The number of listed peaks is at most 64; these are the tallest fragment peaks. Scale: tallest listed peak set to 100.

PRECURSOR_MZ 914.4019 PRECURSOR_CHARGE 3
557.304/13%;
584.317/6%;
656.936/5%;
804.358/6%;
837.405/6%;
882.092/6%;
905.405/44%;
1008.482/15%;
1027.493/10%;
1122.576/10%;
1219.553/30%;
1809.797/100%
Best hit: no confident match
Precursor neutral mass: 2740.184 Da

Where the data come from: Taxonomy: Homo sapiens. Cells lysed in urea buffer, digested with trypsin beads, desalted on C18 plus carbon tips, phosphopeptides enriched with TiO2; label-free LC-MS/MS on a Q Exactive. Recorded for this sample: strain: HL-60; material: acute myeloid leukaemia cell line cells; health: acute myeloid leukaemia; extract: phosphopeptide enrichment (TiO2). The digest was prepared with trypsin. Data acquired on Q Exactive.